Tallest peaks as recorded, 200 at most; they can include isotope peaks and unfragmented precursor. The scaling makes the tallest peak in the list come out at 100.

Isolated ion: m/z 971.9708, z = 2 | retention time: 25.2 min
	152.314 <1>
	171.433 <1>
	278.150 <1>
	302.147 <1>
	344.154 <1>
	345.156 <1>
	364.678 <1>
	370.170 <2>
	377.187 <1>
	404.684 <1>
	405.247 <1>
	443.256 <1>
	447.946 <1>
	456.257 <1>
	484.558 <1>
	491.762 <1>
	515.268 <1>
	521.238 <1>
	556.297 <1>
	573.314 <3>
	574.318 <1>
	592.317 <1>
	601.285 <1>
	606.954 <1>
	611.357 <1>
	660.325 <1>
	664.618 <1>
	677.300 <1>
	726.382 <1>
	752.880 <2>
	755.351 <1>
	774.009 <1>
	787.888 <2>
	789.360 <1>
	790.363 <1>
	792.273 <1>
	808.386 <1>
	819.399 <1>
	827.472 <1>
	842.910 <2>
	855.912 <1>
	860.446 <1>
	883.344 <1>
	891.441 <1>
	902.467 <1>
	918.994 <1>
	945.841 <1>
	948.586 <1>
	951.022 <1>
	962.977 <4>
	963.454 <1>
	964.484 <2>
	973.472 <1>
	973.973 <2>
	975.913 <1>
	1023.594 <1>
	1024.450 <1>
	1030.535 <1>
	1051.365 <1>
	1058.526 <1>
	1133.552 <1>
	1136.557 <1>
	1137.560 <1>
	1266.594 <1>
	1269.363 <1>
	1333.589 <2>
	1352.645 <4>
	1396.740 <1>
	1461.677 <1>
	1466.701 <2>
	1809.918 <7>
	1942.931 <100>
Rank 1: GTFATLSELHC[Carbamidomethyl]DKLHVD - moderate
Observed mass: 1941.927 Da
Annotated peaks: 1942.93 [precursor]; 1809.92 [b16]; 962.98 [precursor-H2O^2]; 1352.65 [y11]; 573.31 [b6-H2O]; 370.17 [y3]; 855.91 [b15^2]; 660.33 [b7-H2O]; 902.47 [b9-H2O]; 377.19 [b4]; 278.15 [a3]; 611.36 [y5]; 819.40 [y14^2]; 963.45 [precursor-NH3^2]; 1136.56 [y9]; 726.38 [y6]; 574.32 [b6-H2O M+1]

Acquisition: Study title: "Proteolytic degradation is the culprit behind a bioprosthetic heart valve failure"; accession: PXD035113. The sample material stems from Homo sapiens. Protease used: trypsin. Instrument of acquisition: maXis.